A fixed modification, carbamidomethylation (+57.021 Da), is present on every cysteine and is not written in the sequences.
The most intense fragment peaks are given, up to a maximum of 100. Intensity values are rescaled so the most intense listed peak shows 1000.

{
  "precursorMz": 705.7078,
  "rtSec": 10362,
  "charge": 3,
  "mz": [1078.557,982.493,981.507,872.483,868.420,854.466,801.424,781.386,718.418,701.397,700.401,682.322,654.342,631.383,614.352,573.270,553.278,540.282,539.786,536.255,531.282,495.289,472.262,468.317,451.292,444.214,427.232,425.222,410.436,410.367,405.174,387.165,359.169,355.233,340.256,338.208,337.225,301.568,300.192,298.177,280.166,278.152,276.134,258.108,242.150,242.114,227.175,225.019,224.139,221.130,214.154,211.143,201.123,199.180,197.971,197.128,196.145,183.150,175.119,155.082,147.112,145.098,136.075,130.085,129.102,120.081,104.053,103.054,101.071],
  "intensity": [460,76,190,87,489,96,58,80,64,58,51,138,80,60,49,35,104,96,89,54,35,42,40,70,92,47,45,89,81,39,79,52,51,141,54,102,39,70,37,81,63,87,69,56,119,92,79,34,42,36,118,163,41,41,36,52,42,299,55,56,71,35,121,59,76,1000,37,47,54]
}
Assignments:
101.07 → a1
104.05 → M immonium
120.08 → F immonium
129.10 → y1-H2O
130.09 → y1-NH3
136.08 → Y immonium
147.11 → y1
183.15 → int(PL-CO)
199.18 → int(IL-CO)
201.12 → int(LS)
211.14 → int(PL)
214.15 → a2
224.14 → b2-H2O
227.18 → int(IL)
242.15 → b2
258.11 → int(EQ)
276.13 → int(QF)
278.15 → y2
280.17 → int(PLS-H2O)
298.18 → int(PLS)
300.19 → int(LSV)
337.23 → b3-H2O
338.21 → b3-NH3
340.26 → int(ILL)
355.23 → b3
387.17 → int(EQF-H2O)
405.17 → int(EQF)
425.22 → y3
451.29 → b4-NH3
468.32 → b4
536.26 → y4-NH3
539.79 → y9++
540.28 → y9++ 13C
553.28 → y4
614.35 → b5-NH3
631.38 → b5
654.34 → int(PLSVEQ)
682.32 → y5
700.40 → b6-H2O
718.42 → b6
781.39 → y6
868.42 → y7
872.48 → b8-H2O
981.51 → y8
1078.56 → y9
Peptide: QILLYSATFPLSVEQFMK (secure)
Modified residues: none; Chemical formula: C100H155N21O27S; Backbone bonds with an ion: 14 of 17; From protein: RNA helicase (DPMN_150876, A0A9D4J6E5); Residues: 227-244; Measured neutral mass: 2114.102 Da; Stretches of unproven order: Q1-I2, A7-F9

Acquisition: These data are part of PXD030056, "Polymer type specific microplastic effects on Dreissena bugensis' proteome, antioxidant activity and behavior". Origin (species): Dreissena rostriformis bugensis. Conditions of this sample: material: digestive gland. The digesting enzyme was trypsin. Source instrument: Q Exactive HF-X.